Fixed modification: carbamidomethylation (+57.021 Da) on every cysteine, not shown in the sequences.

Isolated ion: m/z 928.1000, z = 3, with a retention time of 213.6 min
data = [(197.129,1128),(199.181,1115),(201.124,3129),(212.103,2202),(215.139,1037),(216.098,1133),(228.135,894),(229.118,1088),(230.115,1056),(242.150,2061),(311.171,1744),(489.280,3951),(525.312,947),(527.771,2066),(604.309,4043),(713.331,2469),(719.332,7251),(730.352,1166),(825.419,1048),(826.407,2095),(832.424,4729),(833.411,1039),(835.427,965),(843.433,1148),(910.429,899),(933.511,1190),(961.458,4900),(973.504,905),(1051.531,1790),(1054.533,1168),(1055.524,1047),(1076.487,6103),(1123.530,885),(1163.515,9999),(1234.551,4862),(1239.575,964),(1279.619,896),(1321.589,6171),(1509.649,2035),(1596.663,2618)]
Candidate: QTVSQWLQTLSGMSASDELDDSQVR with an M+1 precursor (0.80); or QTVSQWLQ(deam)TLSGMSASDELDDSQVR (0.05)
The extra dalton could be deamidation or an isotope peak.
From protein: Vacuolar protein sorting-associated protein 28 homolog (VPS28, Q9UK41)
Ion assignments, taking the likeliest candidate: [(197.13, "TL-H2O internal"), (201.12, "TV internal"), (212.10, "b2-H2O"), (215.14, "TL internal"), (216.10, "SQ internal"), (228.14, "QV internal"), (229.12, "LD internal"), (230.12, "b2"), (242.15, "LQ internal"), (311.17, "b3-H2O"), (489.28, "y4"), (604.31, "y5"), (713.33, "b6-NH3"), (719.33, "y6"), (730.35, "b6"), (825.42, "b7-H2O"), (826.41, "b7-NH3"), (832.42, "y7"), (843.43, "b7"), (961.46, "y8"), (1054.53, "b9-H2O"), (1055.52, "b9-NH3"), (1076.49, "y9"), (1163.52, "y10"), (1234.55, "y11"), (1321.59, "y12"), (1509.65, "y14"), (1596.66, "y15")]

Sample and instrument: The sample was sourced from Homo sapiens. Recorded for this sample: strain: OVISE; material: cultured cells; genotype: ARID1A mutant with tet-inducible wild-type ARID1A; treatment: vehicle (DMSO); time: 96 h; medium: RPMI 1640 with 10% fetal calf serum. Protease used: trypsin. Peptides were fragmented with HCD.